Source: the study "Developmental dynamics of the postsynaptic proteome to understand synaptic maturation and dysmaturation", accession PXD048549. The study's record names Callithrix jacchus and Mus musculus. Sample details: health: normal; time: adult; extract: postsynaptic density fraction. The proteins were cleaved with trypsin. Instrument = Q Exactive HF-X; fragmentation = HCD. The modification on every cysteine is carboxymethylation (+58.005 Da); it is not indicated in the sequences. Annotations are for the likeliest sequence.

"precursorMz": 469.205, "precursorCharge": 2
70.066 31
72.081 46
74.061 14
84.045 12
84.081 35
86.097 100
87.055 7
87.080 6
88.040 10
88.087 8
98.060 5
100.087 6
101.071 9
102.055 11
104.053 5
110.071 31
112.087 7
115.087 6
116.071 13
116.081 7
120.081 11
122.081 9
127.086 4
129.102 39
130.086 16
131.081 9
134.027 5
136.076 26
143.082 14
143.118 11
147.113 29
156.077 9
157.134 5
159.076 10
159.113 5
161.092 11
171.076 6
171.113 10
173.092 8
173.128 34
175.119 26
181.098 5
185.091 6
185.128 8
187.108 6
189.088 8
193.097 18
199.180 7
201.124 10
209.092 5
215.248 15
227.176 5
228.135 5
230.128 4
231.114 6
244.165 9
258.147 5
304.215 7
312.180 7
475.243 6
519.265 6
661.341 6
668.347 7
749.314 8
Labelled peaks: {"y1": 175.12, "y4": 519.27, "y6": 749.31, "b2": 189.09, "b2-H2O": 171.08, "a2": 161.09, "immonium T": 74.06, "immonium D": 88.04, "immonium R-NH3": 112.09}
Best hit: STDDSWAR [high]
Modified residues: none | Formula: C38H56N12O16 | Matched intensity: 12% | Protein: Rab11 family-interacting protein 5 (RAB11FIP5, A0A2R8PJW7) | Location: 382-389 | Species: Callithrix jacchus